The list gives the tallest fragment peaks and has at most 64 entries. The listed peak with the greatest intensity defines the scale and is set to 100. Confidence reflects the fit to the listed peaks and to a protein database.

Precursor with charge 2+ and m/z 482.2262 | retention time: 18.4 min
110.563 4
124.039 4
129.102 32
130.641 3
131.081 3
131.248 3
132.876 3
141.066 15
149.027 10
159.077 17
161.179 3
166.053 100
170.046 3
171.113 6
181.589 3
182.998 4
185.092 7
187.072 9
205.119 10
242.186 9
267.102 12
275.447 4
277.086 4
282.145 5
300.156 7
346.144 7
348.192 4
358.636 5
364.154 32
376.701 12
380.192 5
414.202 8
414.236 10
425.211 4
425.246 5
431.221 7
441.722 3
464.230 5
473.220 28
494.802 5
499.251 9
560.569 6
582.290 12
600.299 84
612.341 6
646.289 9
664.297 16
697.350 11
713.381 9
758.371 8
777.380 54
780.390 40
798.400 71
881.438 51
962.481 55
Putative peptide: GELKGDPTM(ox)
Confidence: 99%
Also possible: none found
Modified residues: oxidation on M9
Elemental formula: C39H66N10O16S
Monoisotopic mass: 962.4379 Da
Mass error: -0.1 ppm
Share of listed intensity explained: 64%
Protein match: Macrophage mannose receptor 1 (MRC1, P22897)
Residues: 754-762
Taxon: Homo sapiens
Observed mass: 962.438 Da
Stretches of unproven order: G1-E2, K4-D6
Matched peaks:
110.563 4 unassigned
124.039 4 unassigned
129.102 32 unassigned
130.641 3 unassigned
131.081 3 unassigned
131.248 3 unassigned
132.876 3 unassigned
141.066 15 unassigned
149.027 10 unassigned
159.077 17 a2
161.179 3 unassigned
166.053 100 y1
170.046 3 unassigned
171.113 6 unassigned
181.589 3 unassigned
182.998 4 unassigned
185.092 7 unassigned
187.072 9 b2
205.119 10 unassigned
242.186 9 LK internal
267.102 12 y2
275.447 4 unassigned
277.086 4 unassigned
282.145 5 b3-H2O
300.156 7 b3
346.144 7 y3-H2O
348.192 4 unassigned
358.636 5 unassigned
364.154 32 y3
376.701 12 unassigned
380.192 5 y7-H2O++
414.202 8 unassigned
414.236 10 LKGD internal
425.211 4 unassigned
425.246 5 unassigned
431.221 7 unassigned
441.722 3 unassigned
464.230 5 unassigned
473.220 28 p-H2O++
494.802 5 unassigned
499.251 9 unassigned
560.569 6 unassigned
582.290 12 b6-H2O
600.299 84 b6
612.341 6 unassigned
646.289 9 y6-H2O
664.297 16 y6
697.350 11 b7
713.381 9 y7-CH4SO
758.371 8 unassigned
777.380 54 y7
780.390 40 b8-H2O
798.400 71 b8
881.438 51 unassigned
962.481 55 unassigned

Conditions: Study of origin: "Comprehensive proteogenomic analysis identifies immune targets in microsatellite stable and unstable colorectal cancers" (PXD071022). Organism: Homo sapiens. Sample details: material: primary tumor tissue (colon); clinical group: colorectal adenocarcinoma; extract: HLA class I peptides (W6/32 immunoprecipitation). The samples were not digested with a protease. Note that the instrument was Orbitrap Ascend.